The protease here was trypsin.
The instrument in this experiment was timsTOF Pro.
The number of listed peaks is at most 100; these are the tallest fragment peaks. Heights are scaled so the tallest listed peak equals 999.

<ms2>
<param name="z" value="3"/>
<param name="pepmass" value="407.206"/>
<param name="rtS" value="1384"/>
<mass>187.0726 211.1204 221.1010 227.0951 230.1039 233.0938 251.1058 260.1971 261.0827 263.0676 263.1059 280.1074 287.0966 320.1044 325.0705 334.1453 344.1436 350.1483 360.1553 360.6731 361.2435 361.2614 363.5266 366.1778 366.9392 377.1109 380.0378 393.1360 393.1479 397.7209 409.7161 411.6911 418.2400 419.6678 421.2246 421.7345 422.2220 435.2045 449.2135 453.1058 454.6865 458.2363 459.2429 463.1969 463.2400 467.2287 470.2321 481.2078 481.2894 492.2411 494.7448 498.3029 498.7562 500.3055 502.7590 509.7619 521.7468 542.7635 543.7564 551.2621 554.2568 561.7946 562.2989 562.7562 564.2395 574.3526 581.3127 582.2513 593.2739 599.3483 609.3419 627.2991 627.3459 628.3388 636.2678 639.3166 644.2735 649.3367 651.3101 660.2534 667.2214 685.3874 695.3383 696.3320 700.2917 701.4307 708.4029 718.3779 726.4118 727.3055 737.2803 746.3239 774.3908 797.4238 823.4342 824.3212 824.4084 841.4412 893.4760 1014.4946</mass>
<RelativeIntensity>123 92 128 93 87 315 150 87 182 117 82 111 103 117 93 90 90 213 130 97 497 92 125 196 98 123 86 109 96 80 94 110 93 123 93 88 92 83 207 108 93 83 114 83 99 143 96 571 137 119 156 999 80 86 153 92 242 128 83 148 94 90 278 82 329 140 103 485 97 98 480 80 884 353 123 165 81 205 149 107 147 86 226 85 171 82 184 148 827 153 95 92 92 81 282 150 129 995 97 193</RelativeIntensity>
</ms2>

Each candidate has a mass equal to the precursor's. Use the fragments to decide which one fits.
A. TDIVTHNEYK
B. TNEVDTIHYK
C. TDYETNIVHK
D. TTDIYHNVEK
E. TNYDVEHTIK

TNYDVEHTIK, labeled E. Matched b and y fragment ions: 0 for A, 1 for B, 0 for C, 1 for D and 8 for E.

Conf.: 0.99
What each peak is:
260.20: y2+
344.14: int DVE
361.24: y3+
366.18: int VEH
421.22: y7++
481.21: int DVEH
498.30: y4+
502.76: y8++
551.26: y9-NH3++
627.35: y5+
708.40: y6-H2O+
726.41: y6+
823.43: y7-H2O+
824.41: y7-NH3+
841.44: y7+